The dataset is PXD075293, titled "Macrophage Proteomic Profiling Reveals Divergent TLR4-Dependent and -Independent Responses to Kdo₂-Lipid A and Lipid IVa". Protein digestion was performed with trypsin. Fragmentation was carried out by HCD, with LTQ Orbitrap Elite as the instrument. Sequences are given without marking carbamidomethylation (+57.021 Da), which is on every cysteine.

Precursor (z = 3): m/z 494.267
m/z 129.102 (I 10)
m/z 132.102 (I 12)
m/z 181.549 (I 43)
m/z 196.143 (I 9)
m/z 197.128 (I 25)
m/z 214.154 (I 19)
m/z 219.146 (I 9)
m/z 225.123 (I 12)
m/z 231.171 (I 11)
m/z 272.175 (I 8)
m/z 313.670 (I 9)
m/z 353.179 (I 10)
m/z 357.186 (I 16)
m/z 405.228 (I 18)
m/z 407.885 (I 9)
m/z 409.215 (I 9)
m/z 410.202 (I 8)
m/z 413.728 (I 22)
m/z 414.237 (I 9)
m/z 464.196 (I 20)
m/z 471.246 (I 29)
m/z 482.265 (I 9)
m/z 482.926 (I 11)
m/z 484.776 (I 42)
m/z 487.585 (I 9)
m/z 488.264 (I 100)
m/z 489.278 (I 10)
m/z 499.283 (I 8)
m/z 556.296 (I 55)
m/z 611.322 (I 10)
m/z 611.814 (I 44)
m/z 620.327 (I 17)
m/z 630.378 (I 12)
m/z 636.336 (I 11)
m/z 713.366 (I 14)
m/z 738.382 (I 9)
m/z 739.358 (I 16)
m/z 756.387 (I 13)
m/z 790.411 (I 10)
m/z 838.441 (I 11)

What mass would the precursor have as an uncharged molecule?
1479.779 Da, found by subtracting 1.00728 from the m/z and multiplying the difference by 3.

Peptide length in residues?
13 residues.

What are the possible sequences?
* QLQGLDLSHNSLR - 99%

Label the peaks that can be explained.
214.154 -> a2, 225.123 -> b2-17, 313.670 -> y5(2+), 353.179 -> b3-17, 357.186 -> y6(2+), 409.215 -> b4-18, 410.202 -> b4-17, 413.728 -> y7(2+), 471.246 -> y8(2+), 488.264 -> precursor-18(3+), 489.278 -> y4, 556.296 -> y10(2+), 611.322 -> y11-18(2+), 611.814 -> y11-17(2+), 620.327 -> y11(2+), 713.366 -> y6, 838.441 -> b8-17

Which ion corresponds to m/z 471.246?
The signal at m/z 471.246 corresponds to y8(2+), namely the last 8 residues (DLSHNSLR), charge 2+.